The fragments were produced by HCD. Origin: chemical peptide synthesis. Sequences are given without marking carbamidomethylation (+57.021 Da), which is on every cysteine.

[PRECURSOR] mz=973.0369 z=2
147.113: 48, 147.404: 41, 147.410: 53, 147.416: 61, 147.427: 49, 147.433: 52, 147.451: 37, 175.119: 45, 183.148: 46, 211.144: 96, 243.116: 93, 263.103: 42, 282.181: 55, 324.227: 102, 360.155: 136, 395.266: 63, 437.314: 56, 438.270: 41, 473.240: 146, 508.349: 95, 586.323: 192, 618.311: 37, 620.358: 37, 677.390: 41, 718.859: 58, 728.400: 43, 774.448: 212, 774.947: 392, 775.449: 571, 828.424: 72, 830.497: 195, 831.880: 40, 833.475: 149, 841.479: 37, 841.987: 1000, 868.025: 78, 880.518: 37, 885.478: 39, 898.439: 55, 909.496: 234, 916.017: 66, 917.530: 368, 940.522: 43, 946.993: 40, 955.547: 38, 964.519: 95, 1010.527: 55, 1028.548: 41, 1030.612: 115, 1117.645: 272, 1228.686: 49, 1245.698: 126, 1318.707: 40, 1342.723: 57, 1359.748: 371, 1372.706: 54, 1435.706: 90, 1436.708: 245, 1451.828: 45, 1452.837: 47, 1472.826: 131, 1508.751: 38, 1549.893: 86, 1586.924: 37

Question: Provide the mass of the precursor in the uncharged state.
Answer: With 1.00728 as the proton mass, (m/z − 1.00728) × 2 = 1944.059 Da.

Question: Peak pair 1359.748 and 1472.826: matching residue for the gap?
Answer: The two peaks differ by 113.078; this matches leucine or isoleucine (L/I), residue mass 113.084.

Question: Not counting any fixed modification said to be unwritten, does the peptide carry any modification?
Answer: No modifications to list.

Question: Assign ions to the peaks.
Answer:
841.987 y16^2
1359.748 y13
917.530 y9
1117.645 y11
830.497 y8
586.323 b5
833.475 y16-NH3^2
473.240 b4
360.155 b3
1472.826 y14
1245.698 y12
1030.612 y10
324.227 PLL internal
211.144 PL internal
964.519 p-NH3^2
828.424 b7
1342.723 y13-NH3
1010.527 b9-H2O
1228.686 y12-NH3
147.113 y1
183.148 PL-CO internal
728.400 y14-NH3^2
263.103 b2
1028.548 b9
438.270 PLLN internal
620.358 y6

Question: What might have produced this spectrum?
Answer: DFPLLNQSISPLSSSVLK (confidence 99%)

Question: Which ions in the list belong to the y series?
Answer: y1, y6, y8, y9, y10, y11, y12, y13, y14 and y16.

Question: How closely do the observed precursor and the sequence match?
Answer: That is an error of +1.3 ppm, since the calculated m/z is 973.0357.

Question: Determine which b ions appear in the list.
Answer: b2, b3, b4, b5, b7 and b9.